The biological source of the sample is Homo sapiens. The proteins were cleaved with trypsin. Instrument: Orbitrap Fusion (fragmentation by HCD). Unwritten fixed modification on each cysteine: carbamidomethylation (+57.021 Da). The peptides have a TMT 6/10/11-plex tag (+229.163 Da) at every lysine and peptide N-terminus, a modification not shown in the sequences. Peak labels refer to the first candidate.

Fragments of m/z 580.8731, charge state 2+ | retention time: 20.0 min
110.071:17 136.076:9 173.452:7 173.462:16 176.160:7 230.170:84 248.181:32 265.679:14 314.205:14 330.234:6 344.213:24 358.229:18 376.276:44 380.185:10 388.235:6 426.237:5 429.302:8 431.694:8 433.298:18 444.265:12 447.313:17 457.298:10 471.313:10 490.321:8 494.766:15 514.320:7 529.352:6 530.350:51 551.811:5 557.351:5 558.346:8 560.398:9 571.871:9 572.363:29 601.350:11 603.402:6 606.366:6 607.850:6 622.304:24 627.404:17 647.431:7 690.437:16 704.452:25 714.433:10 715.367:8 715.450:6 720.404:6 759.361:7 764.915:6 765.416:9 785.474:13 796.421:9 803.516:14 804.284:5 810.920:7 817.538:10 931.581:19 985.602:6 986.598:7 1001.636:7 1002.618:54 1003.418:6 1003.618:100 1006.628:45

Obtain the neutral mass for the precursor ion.
1159.732 Da, calculated as (m/z − 1.00728) × 2.

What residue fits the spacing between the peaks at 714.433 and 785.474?
The gap amounts to 71.041; the matching residue is alanine (A) at residue mass 71.037.

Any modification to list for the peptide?
No modifications to list.

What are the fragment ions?
y1 +K = 376.276 | y2 +A = 447.313 | y3 +I = 560.398 | y4 +S = 647.431 | y5 +G = 704.452 | y6 +L = 817.538 | b1 +N = 344.213 | b2 +L = 457.298 | b3 +G = 514.320 | b4 +S = 601.350 | b5 +I = 714.433 | b6 +A = 785.474 | a2 = 429.302 | p-H2O++ = 571.871 | p-NH3++ = 572.363 | tag ion = 230.170

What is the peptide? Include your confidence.
NLGSIAK
Match probability: 99%